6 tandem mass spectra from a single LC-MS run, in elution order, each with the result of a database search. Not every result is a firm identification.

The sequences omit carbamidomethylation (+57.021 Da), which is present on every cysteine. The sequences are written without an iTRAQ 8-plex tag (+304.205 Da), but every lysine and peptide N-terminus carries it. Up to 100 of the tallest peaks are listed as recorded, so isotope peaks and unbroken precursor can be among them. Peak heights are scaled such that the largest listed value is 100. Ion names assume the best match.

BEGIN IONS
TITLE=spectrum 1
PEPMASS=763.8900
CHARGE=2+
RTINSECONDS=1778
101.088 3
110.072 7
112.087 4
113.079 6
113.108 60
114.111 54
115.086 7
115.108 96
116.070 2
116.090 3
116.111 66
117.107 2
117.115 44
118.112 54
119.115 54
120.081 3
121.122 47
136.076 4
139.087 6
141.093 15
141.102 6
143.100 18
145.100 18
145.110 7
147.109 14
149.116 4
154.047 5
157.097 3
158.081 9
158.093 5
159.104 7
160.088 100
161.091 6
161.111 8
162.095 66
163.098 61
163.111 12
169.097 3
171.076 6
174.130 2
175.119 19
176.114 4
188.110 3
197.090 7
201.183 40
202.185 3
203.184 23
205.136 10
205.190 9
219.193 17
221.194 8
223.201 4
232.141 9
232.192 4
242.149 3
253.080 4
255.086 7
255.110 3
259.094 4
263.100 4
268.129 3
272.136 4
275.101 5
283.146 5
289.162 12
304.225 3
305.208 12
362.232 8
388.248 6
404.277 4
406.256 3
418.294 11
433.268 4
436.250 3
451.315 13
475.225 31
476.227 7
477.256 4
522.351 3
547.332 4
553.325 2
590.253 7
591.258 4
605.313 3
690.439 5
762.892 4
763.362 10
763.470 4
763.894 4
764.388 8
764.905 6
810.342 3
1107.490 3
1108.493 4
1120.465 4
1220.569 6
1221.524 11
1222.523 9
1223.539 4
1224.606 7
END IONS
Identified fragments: immonium R-17 = 112.087 | tag reporter = 113.108 | tag reporter = 114.111 | tag reporter = 115.108 | tag reporter = 116.111 | tag reporter = 117.107 | tag reporter = 117.115 | tag reporter = 118.112 | tag reporter = 119.115 | tag reporter = 121.122 | y1-17 = 158.093 | y1 = 175.119 | y2-17 = 272.136 | y2 = 289.162 | b1 = 418.294 | y4 = 475.225 | y4 13C = 476.227 | b2 = 547.332 | y5 = 590.253 | y5 13C = 591.258 | p^2+ = 762.892 | y10 = 1107.490 | y10 13C = 1108.493
First choice: IETSSLDGENR picked at isotope +2 (0.60)

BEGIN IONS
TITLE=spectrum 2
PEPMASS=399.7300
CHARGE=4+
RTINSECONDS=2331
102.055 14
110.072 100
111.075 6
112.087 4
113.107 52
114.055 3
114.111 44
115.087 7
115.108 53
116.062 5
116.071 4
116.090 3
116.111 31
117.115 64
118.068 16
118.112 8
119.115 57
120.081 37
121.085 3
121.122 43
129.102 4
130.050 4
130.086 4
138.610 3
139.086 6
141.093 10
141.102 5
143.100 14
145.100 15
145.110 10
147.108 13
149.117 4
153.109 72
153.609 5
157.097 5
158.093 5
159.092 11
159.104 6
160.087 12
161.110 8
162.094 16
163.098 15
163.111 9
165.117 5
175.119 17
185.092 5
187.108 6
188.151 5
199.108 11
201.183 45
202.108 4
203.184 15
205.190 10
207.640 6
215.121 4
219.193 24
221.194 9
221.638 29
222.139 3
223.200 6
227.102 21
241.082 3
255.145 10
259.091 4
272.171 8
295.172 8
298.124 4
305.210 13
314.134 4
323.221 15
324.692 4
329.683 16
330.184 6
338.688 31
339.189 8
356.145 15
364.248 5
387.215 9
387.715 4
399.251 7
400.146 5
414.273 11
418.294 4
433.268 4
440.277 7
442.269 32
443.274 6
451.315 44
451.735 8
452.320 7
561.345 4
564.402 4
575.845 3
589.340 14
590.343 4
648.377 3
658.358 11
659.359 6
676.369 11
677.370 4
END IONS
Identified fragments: immonium E = 102.055 | immonium H = 110.072 | immonium H 13C = 111.075 | tag reporter = 113.107 | tag reporter = 114.111 | tag reporter = 115.108 | tag reporter = 116.111 | tag reporter = 117.115 | tag reporter = 118.112 | tag reporter = 119.115 | tag reporter = 121.122 | b1^2+ = 221.638 | b1^2+ 13C = 222.139 | b2^2+ = 295.172 | tag ion = 305.210 | internal SPE = 314.134 | b3-18^2+ = 329.683 | b3-18^2+ 13C = 330.184 | b3^2+ = 338.688 | b3^2+ 13C = 339.189 | internal PEE = 356.145 | b4^2+ = 387.215 | b4^2+ 13C = 387.715 | a1 = 414.273 | b1 = 442.269 | b1 13C = 443.274 | y1 = 451.315 | b5^2+ = 451.735 | y1 13C = 452.320 | a2 = 561.345 | y2 = 564.402 | b2 = 589.340 | b2 13C = 590.343 | a3 = 648.377 | b3-18 = 658.358 | b3-18 13C = 659.359 | b3 = 676.369 | b3 13C = 677.370
First choice: HFSPEELK picked at isotope +1 (0.99)
Molecular formula: C59[13C]14H115N17[15N]2O20
Share of listed intensity explained: 56%

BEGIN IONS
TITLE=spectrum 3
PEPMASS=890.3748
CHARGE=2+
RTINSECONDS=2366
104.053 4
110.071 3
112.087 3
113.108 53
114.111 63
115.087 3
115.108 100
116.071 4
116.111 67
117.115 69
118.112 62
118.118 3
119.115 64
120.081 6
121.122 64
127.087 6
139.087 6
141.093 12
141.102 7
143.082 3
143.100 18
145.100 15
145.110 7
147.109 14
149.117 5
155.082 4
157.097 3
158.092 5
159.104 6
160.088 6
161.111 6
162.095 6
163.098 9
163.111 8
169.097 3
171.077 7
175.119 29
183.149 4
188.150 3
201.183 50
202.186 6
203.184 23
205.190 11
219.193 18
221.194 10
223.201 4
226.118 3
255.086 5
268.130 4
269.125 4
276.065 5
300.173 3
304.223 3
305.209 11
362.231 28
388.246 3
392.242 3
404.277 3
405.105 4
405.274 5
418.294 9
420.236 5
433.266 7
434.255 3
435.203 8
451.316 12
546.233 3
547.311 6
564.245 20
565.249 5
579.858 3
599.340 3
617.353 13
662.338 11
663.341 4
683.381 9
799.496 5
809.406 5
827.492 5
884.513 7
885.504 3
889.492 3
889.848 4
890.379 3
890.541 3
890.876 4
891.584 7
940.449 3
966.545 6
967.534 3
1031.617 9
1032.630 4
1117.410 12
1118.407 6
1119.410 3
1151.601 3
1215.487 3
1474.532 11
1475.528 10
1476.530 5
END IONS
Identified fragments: immonium M = 104.053 | immonium R-17 = 112.087 | tag reporter = 113.108 | tag reporter = 114.111 | tag reporter = 115.108 | tag reporter = 116.111 | tag reporter = 117.115 | tag reporter = 118.112 | tag reporter = 118.118 | tag reporter = 119.115 | tag reporter = 121.122 | y1-17 = 158.092 | y1 = 175.119 | tag ion = 305.209 | b1 = 362.231 | internal CDE = 405.105 | a2 = 405.274 | b2 = 433.266 | y3 = 435.203 | y4-18 = 546.233 | b3 = 547.311 | y4 = 564.245 | y4 13C = 565.249 | b4 = 662.338 | b4 13C = 663.341 | b5 = 809.406 | b6 = 940.449 | y8 = 1117.410 | y8 13C = 1118.407 | y8 13C2 = 1119.410 | b8 = 1215.487
First choice: GANDFMCDEMER picked at isotope +1 (0.99)
Molecular formula: C64[13C]7H111N20[15N]O26S3
Share of listed intensity explained: 60%

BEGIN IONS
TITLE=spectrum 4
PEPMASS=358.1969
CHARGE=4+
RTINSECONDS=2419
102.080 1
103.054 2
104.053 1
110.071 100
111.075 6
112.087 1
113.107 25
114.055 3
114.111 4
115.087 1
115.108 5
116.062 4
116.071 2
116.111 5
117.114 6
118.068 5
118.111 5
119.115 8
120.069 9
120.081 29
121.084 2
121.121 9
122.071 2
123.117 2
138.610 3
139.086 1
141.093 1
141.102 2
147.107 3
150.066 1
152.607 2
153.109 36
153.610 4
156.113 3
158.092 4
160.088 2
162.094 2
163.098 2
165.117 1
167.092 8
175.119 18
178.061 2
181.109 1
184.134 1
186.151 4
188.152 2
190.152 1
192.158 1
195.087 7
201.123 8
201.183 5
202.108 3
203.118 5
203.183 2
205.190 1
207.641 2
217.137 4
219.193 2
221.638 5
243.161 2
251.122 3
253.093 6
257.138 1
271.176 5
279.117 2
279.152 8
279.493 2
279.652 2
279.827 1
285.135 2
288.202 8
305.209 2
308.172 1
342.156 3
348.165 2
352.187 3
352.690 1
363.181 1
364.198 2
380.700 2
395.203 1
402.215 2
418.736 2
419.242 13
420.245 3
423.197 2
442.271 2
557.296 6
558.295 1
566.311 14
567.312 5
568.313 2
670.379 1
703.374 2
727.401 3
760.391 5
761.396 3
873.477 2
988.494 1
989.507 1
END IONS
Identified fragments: immonium M = 104.053 | immonium H = 110.071 | immonium H 13C = 111.075 | immonium R-17 = 112.087 | tag reporter = 113.107 | tag reporter = 114.111 | tag reporter = 115.108 | tag reporter = 116.111 | tag reporter = 117.114 | tag reporter = 118.111 | tag reporter = 119.115 | tag reporter = 121.121 | y1-17 = 158.092 | internal GH-28 = 167.092 | y1 = 175.119 | internal GH = 195.087 | b1^2+ = 221.638 | internal FM-28 = 251.122 | internal HF-28 = 257.138 | y2-17 = 271.176 | internal FM = 279.117 | b2^2+ = 279.152 | b2^2+ 13C = 279.652 | internal HF = 285.135 | y2 = 288.202 | internal LGH = 308.172 | internal GHF = 342.156 | y5^2+ = 352.187 | y5^2+ 13C = 352.690 | y6^2+ = 380.700 | y3-17 = 402.215 | y3 = 419.242 | y3 13C = 420.245 | internal DLGH = 423.197 | b1 = 442.271 | b2 = 557.296 | b2 13C = 558.295 | y4 = 566.311 | y4 13C = 567.312 | y4 13C2 = 568.313 | b3 = 670.379 | y5 = 703.374 | b4 = 727.401 | y6 = 760.391 | y6 13C = 761.396 | y7 = 873.477 | y8 = 988.494
First choice: HDLGHFMLR (0.99)
Molecular formula: C57[13C]7H100N19[15N]O15S
Share of listed intensity explained: 63%

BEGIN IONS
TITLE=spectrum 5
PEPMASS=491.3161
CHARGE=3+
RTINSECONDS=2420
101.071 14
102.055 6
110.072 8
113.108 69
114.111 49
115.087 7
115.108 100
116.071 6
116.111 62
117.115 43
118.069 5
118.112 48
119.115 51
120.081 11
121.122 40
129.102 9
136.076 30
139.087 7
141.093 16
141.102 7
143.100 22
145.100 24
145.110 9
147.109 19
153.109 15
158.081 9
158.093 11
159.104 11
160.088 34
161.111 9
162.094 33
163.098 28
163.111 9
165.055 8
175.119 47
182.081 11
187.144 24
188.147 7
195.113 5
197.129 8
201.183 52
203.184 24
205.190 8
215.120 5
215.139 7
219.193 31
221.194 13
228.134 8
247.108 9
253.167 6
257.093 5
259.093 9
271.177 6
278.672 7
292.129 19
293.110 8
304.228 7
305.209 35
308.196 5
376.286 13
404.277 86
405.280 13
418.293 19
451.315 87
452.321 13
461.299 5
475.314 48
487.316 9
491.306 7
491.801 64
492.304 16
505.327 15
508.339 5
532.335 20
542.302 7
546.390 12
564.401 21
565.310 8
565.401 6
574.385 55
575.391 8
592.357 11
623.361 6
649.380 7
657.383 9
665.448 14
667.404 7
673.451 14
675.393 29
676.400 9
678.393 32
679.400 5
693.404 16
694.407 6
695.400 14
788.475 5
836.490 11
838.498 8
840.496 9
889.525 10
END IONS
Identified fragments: tag reporter = 113.108 | tag reporter = 114.111 | tag reporter = 115.108 | tag reporter = 116.111 | tag reporter = 117.115 | tag reporter = 118.112 | tag reporter = 119.115 | tag reporter = 121.122 | tag ion = 305.209 | a1 = 376.286 | b1 = 404.277 | b1 13C = 405.280 | y1 = 451.315 | y1 13C = 452.321 | b2-18 = 487.316 | b2 = 505.327 | y2-18 = 546.390 | y2 = 564.401 | y2 13C = 565.401 | b3 = 592.357 | y3 = 665.448 | b4-18 = 675.393 | b4-18 13C = 676.400 | b4 = 693.404 | b4 13C = 694.407 | b5-18 = 788.475 | b6-18 = 889.525
First choice: VTSTLTIK picked at isotope +1 (0.99)
Molecular formula: C52[13C]14H119N15[15N]2O19
Share of listed intensity explained: 45%

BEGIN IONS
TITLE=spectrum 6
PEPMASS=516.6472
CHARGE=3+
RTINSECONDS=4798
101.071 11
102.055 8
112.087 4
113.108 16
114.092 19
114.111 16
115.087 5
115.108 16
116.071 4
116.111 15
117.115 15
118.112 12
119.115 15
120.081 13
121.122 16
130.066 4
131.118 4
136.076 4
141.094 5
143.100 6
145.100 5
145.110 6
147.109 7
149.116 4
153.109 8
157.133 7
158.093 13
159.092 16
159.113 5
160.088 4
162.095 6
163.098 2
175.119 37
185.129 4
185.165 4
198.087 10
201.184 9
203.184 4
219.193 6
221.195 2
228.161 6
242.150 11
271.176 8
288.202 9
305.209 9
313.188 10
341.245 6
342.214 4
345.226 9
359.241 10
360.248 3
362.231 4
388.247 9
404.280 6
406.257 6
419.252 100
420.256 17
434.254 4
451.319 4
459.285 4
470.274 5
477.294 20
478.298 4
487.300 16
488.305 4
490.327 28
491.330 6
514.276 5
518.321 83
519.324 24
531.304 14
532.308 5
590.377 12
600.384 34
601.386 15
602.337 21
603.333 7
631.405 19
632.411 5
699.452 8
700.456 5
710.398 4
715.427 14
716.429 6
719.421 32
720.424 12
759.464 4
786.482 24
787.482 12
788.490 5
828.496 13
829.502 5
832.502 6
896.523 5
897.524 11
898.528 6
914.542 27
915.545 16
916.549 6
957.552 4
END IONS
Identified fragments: immonium E = 102.055 | immonium R-17 = 112.087 | tag reporter = 113.108 | tag reporter = 114.111 | tag reporter = 115.108 | tag reporter = 116.111 | tag reporter = 117.115 | tag reporter = 118.112 | tag reporter = 119.115 | tag reporter = 121.122 | y1-17 = 158.093 | immonium W = 159.092 | y1 = 175.119 | y2-17 = 271.176 | y2 = 288.202 | tag ion = 305.209 | y3 = 345.226 | b1 = 406.257 | b2-18 = 459.285 | y8-18^2+ = 470.274 | b2 = 477.294 | b2 13C = 478.298 | y4-17 = 514.276 | y4 = 531.304 | y4 13C = 532.308 | b3 = 590.377 | y5 = 602.337 | y6 = 715.427 | y6 13C = 716.429 | b4 = 719.421 | b4 13C = 720.424 | y7 = 828.496 | y7 13C = 829.502 | b5 = 832.502 | y8 = 957.552
First choice: TAIEILAWGLR picked at isotope +1 (0.99)
Molecular formula: C65[13C]7H119N18[15N]O18
Share of listed intensity explained: 37%

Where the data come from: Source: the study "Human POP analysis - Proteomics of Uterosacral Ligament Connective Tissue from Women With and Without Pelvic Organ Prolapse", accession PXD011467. The sample analysed here came from Homo sapiens. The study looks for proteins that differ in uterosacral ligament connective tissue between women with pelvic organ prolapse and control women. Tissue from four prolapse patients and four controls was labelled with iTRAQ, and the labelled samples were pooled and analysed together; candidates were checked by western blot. Experimental condition: material: uterosacral ligament connective tissue. Protein cleavage by trypsin. The peptides were measured on Q Exactive.